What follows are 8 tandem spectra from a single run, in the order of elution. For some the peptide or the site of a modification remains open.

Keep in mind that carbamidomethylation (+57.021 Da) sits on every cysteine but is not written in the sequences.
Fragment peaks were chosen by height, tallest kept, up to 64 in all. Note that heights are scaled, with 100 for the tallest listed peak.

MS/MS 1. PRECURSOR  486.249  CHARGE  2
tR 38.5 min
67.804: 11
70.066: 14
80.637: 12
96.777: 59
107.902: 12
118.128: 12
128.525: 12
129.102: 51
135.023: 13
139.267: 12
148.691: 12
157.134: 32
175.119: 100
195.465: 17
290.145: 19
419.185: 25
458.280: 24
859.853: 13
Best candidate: no confident match

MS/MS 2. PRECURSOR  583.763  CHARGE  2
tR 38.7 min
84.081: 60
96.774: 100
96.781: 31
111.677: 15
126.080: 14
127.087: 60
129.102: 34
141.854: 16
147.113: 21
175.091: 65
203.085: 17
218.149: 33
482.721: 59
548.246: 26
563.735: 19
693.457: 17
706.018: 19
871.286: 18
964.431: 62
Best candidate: MANLDDAMTGK
ID confidence: 30%
Alternative assignments: another sequence or form - 70%
Peak annotations: 84.081 -> Imm-K-NH3, 129.102 -> y1-H2O, 147.113 -> y1, 175.091 -> a2, 203.085 -> b2, 482.721 -> y9²⁺, 964.431 -> y9

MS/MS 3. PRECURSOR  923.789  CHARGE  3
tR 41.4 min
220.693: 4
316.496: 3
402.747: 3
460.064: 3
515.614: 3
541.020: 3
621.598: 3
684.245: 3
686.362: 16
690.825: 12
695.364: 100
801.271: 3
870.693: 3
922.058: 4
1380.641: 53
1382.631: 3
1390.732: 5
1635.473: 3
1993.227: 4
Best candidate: RWQRFFNSEEPGNIEPVYMLEK
ID confidence: 40%
Alternative assignments: another sequence or form - 60%
Peak annotations: 686.362 -> y12-H2O²⁺, 690.825 -> b10²⁺, 695.364 -> y12²⁺, 1380.641 -> b10

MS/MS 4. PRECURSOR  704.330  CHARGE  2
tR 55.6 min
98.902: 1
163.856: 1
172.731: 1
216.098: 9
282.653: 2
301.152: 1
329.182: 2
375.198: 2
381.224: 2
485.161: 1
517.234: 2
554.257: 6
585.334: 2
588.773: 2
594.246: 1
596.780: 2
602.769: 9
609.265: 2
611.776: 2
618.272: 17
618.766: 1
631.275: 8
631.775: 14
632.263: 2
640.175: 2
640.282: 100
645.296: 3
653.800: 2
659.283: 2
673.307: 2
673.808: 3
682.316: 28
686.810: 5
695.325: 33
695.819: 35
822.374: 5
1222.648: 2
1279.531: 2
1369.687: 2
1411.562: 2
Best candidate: no peptide assigned

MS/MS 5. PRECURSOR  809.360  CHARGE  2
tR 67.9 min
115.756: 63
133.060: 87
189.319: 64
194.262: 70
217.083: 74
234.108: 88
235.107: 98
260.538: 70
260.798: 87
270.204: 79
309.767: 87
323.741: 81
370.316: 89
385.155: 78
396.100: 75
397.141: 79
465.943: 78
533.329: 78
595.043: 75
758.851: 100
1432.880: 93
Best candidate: none found

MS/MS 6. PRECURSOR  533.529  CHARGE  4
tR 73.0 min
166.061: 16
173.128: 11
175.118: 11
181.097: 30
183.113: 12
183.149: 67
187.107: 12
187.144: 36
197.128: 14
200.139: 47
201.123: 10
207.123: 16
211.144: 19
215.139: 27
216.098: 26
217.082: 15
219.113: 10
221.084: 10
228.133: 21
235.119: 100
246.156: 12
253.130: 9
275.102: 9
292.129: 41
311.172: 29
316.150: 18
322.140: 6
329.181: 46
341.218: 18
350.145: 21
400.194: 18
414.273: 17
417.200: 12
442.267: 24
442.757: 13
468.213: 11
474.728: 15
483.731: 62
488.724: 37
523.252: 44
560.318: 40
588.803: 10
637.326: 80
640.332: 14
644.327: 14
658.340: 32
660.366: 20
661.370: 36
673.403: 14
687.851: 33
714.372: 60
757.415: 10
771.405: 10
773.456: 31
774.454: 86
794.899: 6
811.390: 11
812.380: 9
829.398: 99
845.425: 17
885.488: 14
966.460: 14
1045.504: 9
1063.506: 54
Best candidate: no peptide assigned

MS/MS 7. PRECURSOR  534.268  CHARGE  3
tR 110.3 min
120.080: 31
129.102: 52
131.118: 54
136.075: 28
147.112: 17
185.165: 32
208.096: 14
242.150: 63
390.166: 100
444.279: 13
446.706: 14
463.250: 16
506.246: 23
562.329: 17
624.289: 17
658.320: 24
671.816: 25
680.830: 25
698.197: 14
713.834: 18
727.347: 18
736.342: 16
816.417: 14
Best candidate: none found

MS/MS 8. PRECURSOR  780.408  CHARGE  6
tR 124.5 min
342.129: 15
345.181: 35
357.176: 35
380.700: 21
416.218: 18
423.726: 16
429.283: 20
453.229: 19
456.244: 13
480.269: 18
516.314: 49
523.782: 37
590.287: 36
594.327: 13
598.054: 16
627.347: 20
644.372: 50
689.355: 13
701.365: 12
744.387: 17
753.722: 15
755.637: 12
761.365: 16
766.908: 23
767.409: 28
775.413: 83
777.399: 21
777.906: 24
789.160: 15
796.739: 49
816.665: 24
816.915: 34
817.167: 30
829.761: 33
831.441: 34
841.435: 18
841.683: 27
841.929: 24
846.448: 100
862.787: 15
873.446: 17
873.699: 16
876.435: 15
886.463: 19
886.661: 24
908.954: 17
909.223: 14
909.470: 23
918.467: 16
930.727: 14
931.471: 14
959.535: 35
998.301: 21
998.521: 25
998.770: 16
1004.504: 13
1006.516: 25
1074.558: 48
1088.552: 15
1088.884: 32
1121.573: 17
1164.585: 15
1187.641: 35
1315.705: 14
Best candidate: no confident match

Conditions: Species in the dataset: Escherichia coli and Bacillus subtilis subsp. subtilis 6051-HGW. Sample details: strain: K12; material: cells; medium: M9 minimal medium with glucose; treatment: glucose-2-13C labeling; dose: 0% 13C2 glucose (natural abundance). Enzymatic digestion was performed using trypsin. Tandem mass spectra were obtained on Q Exactive Plus by means of HCD fragmentation.